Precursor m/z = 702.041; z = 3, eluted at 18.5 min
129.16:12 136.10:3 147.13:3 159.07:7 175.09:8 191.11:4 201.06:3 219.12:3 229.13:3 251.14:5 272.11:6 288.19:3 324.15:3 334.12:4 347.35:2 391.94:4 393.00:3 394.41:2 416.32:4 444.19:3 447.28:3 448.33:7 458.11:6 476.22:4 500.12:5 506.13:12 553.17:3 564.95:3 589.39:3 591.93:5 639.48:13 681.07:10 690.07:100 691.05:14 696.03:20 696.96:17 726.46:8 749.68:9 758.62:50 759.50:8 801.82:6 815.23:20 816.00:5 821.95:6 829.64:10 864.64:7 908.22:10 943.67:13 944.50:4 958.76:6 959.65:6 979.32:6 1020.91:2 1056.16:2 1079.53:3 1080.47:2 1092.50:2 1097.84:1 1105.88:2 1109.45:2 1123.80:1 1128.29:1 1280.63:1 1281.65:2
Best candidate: STTWLHPVTGEAVVTGHRR - near certain
Modifications: none
Matched intensity: 58%
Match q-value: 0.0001
Protein: Pleckstrin homology domain containing, family A member 5 (Plekha5, E9Q6H8)
Residues: 36-54
Taxon: Mus musculus
Residues the ladder does not order: S1-T2, V8-A12, V13-R18
Peak assignments: Imm-W (159.07) | y1 (175.09) | b3-H2O (272.11) | b4-H2O (458.11) | b4 (476.22) | y14+++ (506.13) | b5 (589.39) | y17+++ (639.48) | y13-H2O++ (681.07) | y13++ (690.07) | p-H2O+++ (696.03) | b6 (726.46) | y14-H2O++ (749.68) | y14++ (758.62) | y15++ (815.23) | y16++ (908.22) | y17++ (958.76) | b12 (1280.63) | y12 (1281.65)

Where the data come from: Sample: Mus musculus. Conditions of this sample: strain: TX1072 female embryonic stem cell line or derived clone; material: embryonic stem cell nuclear extract; extract: anti-FLAG immunoprecipitation, on-bead digest. Enzyme: trypsin. For these measurements the instrument was Orbitrap Fusion and fragmentation was done by HCD. Expect fragment mass errors of up to 0.5 m/z.